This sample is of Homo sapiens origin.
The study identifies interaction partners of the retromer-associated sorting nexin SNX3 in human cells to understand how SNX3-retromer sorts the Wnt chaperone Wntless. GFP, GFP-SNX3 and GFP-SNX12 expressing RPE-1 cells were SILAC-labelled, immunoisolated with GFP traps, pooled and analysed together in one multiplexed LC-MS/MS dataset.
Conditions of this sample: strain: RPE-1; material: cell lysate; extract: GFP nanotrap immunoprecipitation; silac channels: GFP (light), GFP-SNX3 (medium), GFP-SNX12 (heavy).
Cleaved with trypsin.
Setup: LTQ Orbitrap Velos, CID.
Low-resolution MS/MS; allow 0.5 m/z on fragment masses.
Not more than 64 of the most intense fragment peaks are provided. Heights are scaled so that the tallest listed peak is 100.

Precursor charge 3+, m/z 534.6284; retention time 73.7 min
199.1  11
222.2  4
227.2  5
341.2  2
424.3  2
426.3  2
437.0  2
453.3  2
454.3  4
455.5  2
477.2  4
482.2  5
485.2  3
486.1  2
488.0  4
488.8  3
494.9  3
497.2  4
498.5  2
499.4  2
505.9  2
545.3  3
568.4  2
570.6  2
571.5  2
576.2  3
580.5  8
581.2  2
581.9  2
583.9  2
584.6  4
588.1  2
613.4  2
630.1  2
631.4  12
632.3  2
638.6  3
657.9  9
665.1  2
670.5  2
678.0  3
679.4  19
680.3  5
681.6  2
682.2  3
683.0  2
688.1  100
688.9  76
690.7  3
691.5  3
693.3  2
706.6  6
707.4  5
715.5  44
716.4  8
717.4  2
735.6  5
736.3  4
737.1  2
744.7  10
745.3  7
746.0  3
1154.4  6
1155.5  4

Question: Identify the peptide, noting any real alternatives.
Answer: {"LLNTWTNR[Label:13C(6)]YPDAK[Label:2H(4)]": "99%"}

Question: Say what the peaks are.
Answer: 688.1 y11(2+) | 679.4 y11-H2O(2+) | 631.4 y10(2+) | 199.1 a2 | 744.7 y12(2+) | 227.2 b2 | 488.0 y8(2+) | 222.2 y2 | 341.2 b3